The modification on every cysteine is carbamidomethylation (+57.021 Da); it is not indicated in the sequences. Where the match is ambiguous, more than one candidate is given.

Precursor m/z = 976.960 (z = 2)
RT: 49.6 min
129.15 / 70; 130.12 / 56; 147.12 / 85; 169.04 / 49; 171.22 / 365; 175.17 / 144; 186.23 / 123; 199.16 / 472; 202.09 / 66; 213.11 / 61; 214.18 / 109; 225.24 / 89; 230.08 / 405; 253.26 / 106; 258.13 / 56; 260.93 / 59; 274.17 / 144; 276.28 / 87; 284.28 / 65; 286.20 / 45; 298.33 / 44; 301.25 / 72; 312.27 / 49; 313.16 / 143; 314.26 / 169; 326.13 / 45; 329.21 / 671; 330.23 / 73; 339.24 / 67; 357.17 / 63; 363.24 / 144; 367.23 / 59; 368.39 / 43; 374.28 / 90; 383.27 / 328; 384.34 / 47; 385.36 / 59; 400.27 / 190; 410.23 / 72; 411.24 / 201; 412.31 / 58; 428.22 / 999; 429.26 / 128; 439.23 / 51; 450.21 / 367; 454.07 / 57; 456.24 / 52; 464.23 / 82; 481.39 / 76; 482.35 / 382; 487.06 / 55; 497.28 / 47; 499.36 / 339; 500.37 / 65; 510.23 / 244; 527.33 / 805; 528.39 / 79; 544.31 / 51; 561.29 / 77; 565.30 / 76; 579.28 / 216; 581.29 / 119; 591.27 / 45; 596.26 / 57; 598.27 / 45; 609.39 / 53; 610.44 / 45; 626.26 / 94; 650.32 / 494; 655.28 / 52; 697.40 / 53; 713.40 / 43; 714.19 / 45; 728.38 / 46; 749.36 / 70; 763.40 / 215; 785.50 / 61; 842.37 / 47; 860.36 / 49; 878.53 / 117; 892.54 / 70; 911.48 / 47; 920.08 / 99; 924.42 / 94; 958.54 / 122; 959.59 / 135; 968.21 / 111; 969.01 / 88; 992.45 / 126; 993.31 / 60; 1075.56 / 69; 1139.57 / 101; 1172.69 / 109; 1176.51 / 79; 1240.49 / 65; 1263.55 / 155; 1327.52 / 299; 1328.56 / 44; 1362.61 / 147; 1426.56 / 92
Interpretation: VVDNVVSTM[+15.9949]NDIAESSEK - 99%
Formula: C79H133N21O34S
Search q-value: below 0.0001
Neutral mass: 1951.905 Da
Matched peaks: 129.15 = y1-H2O, 147.12 = y1, 171.22 = a2, 199.16 = b2, 258.13 = y2-H2O, 276.28 = y2, 286.20 = a3, 314.26 = b3, 363.24 = y3, 400.27 = a4, 410.23 = b4-H2O, 411.24 = b4-NH3, 412.31 = b4-NH3 isotope, 428.22 = b4, 429.26 = b4 isotope, 450.21 = y4, 499.36 = a5, 510.23 = b5-NH3, 527.33 = b5, 528.39 = b5 isotope, 579.28 = y5, 609.39 = b6-NH3, 626.26 = b6, 650.32 = y6, 713.40 = b7, 763.40 = y7, 860.36 = y8-H2O, 878.53 = y8, 968.21 = precursor-H2O^2+, 992.45 = y9, 993.31 = y9 isotope, 1075.56 = b10, 1139.57 = y10, 1240.49 = y11, 1327.52 = y12, 1328.56 = y12 isotope, 1426.56 = y13

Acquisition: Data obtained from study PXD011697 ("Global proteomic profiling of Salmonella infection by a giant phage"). Experimental condition: organism: Salmonella enterica serovar Typhimurium; material: cells; medium: M9CA medium with glucose. The digest was prepared with trypsin. Spectra from Orbitrap Fusion Lumos. The fragment scans are low resolution (about ±0.5 m/z).